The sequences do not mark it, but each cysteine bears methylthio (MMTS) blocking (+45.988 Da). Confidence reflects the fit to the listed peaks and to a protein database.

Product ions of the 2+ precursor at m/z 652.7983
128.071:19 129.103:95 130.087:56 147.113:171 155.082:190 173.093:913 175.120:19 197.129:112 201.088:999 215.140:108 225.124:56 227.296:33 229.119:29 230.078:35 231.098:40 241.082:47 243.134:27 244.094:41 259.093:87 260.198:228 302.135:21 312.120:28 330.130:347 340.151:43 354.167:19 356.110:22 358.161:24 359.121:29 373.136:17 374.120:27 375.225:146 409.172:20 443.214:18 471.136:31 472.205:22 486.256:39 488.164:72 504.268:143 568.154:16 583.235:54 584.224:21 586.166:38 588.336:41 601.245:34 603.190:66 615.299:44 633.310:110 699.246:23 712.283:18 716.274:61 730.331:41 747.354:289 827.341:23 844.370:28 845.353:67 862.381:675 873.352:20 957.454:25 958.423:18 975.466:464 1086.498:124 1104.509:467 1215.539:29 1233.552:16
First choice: AEELDNEEDLK
Confidence: firm, 99%
Modifications: none | Chemical formula: C53H85N13O25 | Intensity explained: 88% | Residues whose order the peaks leave open: none
Peak annotations: b(2) at 201.09, a(2) at 173.09, y(7) at 862.38, y(9) at 1104.51, y(8) at 975.47, b(3) at 330.13, y(6) at 747.35, y(2) at 260.20, y(1) at 147.11, y(3) at 375.23, y(4) at 504.27, y(9)-18 at 1086.50, y(5) at 633.31, int. EL-28 at 215.14, y(1)-18 at 129.10, int. EE at 259.09, int. DNEE at 488.16, y(7)-17 at 845.35, int. EL-18 at 225.12, y(1)-17 at 130.09, int. EE-18 at 241.08, y(5)-18 at 615.30, int. ELD-18 at 340.15, int. NE at 244.09, y(6)-17 at 730.33, int. EE-28 at 231.10, y(4)-18 at 486.26, int. DN at 230.08, y(10)-18 at 1215.54, int. LD at 229.12, int. DNE at 359.12, b(3)-18 at 312.12, y(7)-18 at 844.37, int. EL at 243.13, int. EED at 374.12, y(8)-18 at 957.45, int. ELD at 358.16, int. ELDN at 472.21, int. EED-18 at 356.11, a(3) at 302.14, b(4) at 443.21, int. NEE at 373.14, y(10) at 1233.55

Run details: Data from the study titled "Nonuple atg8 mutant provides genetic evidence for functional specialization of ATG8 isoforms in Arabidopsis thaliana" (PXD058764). The analysed material came from Arabidopsis thaliana. Recorded for this sample: strain: Col-0; material: seedlings, 7-day-old; extract: streptavidin pull-down of biotinylated proteins, on-bead trypsin digest. Cleaved with trypsin. MS/MS on Orbitrap Exploris 480, fragmentation by HCD.